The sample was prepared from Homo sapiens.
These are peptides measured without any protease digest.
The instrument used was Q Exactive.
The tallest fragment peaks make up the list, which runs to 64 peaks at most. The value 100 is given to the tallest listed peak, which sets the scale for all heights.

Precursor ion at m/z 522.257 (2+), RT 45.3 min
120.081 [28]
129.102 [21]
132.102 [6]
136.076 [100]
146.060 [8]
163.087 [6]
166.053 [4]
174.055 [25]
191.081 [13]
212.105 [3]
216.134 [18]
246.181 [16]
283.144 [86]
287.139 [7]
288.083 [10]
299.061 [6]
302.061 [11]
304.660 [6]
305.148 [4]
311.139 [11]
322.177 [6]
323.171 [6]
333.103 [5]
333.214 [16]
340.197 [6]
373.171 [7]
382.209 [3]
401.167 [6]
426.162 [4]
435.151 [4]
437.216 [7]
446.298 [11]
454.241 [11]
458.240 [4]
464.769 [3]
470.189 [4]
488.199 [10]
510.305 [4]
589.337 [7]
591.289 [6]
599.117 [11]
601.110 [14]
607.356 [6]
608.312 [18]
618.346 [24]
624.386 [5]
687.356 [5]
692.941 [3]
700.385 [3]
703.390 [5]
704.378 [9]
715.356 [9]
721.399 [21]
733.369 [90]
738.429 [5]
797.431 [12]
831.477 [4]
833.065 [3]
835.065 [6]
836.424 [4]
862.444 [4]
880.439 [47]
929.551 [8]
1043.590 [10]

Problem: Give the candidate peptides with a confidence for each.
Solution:
- YFDGDLSKV (99%)

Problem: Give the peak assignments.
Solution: 246.181 y2, 333.214 y3, 446.298 y4, 618.346 y6, 733.369 y7, 880.439 y8, 311.139 b2, 426.162 b3, 715.356 y7-H2O, 283.144 a2, 216.134 int. SK, 288.083 int. DGD, 373.171 int. GDLS, 401.167 int. DGDL, 435.151 int. FDGD, 120.081 imm(F), 136.076 imm(Y)

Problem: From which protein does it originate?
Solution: Glucosamine-6-phosphate deaminase 2 (GNPDA2, Q8TDQ7), residues 173 to 181.

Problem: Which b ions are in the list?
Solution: b2 and b3.

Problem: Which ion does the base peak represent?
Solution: The identity of the m/z 136.076 peak is imm(Y): the immonium ion of tyrosine.